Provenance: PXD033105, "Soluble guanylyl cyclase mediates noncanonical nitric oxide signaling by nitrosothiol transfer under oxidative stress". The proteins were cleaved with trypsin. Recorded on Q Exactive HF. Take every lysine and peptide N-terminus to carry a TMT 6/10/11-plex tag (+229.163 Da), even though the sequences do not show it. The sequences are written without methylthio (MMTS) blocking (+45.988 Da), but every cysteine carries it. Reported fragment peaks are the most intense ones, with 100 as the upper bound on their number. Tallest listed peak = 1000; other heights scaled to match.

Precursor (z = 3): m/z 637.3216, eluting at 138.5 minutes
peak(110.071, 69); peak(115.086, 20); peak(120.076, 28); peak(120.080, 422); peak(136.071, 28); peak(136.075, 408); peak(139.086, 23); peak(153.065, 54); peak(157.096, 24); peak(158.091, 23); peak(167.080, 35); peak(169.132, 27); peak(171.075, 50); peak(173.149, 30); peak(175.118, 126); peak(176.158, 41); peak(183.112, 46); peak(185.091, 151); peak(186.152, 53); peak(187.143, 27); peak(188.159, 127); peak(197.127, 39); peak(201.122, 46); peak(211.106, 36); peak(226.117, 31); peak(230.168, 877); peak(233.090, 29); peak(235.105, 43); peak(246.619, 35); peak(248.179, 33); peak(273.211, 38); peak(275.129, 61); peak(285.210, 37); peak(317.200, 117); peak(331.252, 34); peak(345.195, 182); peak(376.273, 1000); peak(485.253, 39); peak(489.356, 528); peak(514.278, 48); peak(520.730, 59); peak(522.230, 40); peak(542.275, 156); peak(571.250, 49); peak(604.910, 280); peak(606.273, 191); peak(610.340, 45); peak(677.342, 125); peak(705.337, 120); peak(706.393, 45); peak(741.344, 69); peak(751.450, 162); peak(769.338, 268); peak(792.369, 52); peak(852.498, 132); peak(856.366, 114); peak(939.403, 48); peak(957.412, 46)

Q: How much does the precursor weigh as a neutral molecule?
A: Take the m/z, subtract 1.00728, multiply what remains by 3, and you get 1908.943 Da.

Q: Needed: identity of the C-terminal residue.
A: K (lysine).

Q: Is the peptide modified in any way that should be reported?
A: Yes, oxidation on M2.

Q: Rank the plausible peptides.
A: DM[Oxidation]GGYSTTTDFIK, probability 0.99

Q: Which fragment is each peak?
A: 120.080 -> imm(F), 136.075 -> imm(Y), 230.168 -> cleaved tag, 317.200 -> a1, 345.195 -> b1, 376.273 -> y1, 485.253 -> b3-CH4SO, 489.356 -> y2, 542.275 -> b4-CH4SO, 606.273 -> b4, 705.337 -> b5-CH4SO, 741.344 -> a5, 751.450 -> y4, 769.338 -> b5, 792.369 -> b6-CH4SO, 852.498 -> y5, 856.366 -> b6, 939.403 -> b7-H2O, 957.412 -> b7

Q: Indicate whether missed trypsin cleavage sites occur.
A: Count: 0.

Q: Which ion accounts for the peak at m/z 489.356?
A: The identity of the m/z 489.356 peak is y2: the last 2 residues (IK), charge 1+.

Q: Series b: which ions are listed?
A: b1, b4, b5, b6 and b7.

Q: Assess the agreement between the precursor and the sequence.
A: Theoretical m/z = 637.3254, thus error = -6.0 ppm.